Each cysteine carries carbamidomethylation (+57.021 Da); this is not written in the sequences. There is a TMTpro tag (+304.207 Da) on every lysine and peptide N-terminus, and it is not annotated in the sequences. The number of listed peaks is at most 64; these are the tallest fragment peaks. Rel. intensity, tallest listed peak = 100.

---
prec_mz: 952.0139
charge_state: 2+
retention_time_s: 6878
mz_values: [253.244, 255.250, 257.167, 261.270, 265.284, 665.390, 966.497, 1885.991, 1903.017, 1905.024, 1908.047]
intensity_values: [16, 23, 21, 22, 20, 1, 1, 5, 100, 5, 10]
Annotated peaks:
b3 +FNV 665.390
b5 +WD 966.497
precursor 1903.017
Proposed sequence: FNVWDTAGQEK
ID confidence: 60%

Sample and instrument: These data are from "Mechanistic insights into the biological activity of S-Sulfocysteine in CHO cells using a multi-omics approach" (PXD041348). Sample origin: Cricetulus griseus. Recorded for this sample: run type: fraction series; strain: CHO-K1 GS; material: cells; extract: tryptic peptides, high pH reversed-phase fraction; fraction: fraction 3. Proteins were cut into peptides with trypsin. MS instrument: timsTOF Pro.